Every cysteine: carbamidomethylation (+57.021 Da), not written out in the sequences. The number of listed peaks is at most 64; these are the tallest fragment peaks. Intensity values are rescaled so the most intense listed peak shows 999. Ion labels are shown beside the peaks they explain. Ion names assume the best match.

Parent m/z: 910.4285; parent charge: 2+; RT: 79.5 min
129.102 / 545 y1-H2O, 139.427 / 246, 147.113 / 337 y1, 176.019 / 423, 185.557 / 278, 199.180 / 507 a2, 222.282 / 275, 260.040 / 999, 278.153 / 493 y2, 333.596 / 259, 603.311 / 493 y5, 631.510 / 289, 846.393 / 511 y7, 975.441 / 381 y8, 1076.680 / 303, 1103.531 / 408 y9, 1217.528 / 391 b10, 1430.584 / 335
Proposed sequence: LLDDMEKENEPDIMK
Est. probability: 0.90
Mods: none; Elemental formula: C76H126N18O29S2; Precursor mass error: +2.5 ppm; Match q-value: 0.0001; Protein's organism: Bacillus atrophaeus; Observed mass: 1818.842 Da

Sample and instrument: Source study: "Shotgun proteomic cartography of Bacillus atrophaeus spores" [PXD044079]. The sample originates from Bacillus atrophaeus ATCC 9372. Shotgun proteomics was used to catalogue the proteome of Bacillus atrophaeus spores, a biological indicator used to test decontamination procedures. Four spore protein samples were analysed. The sample: strain: ATCC 9372; material: spores; extract: SDS-PAGE single band, trypsin digest. The peptides result from digestion with trypsin. Tandem mass spectra were obtained on Q Exactive HF.